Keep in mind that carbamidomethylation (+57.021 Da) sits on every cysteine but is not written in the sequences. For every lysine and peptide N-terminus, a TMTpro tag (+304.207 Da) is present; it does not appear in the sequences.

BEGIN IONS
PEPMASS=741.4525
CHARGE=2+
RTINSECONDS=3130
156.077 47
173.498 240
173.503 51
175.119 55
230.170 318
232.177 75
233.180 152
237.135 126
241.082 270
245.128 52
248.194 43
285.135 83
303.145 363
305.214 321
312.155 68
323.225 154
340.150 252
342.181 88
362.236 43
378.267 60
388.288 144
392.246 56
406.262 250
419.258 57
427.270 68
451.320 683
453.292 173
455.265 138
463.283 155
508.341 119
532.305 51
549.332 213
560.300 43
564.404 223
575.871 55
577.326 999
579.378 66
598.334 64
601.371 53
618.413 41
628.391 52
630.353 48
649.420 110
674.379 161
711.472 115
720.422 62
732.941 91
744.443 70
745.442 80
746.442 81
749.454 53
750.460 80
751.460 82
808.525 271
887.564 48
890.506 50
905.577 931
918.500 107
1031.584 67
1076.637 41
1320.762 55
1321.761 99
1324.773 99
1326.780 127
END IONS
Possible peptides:
#1 TGNPPFIK (99%)
Chemical formula: C57[13C]14H114N12[15N]4O17
Monoisotopic mass: 1480.8899 Da
Backbone bonds with an ion: 7 of 7
From protein: Tyrosine-protein kinase JAK2 (Jak2, Q62689)
Position in protein: 689-696
Neutral mass: 1480.890 Da
Residues whose order the peaks leave open: none
Fragment assignments:
int. PF 245.128
whole tag 305.214
int. PPF 342.181
a1 378.267
b1 406.262
y1 451.320
y5++ 453.292
int. PPFI 455.265
b2 463.283
a3 549.332
b3-NH3 560.300
y2 564.404
b3 577.326
b4 674.379
y3 711.472
precursor-NH3++ 732.941
y4 808.525
a6 890.506
y5 905.577
b6 918.500
b7 1031.584
y7 1076.637

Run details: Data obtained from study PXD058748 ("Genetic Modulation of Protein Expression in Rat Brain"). The sample was taken from Rattus norvegicus. Sample conditions: material: whole brain. Digestion enzyme: trypsin. MS/MS on Orbitrap Fusion, fragmentation by HCD.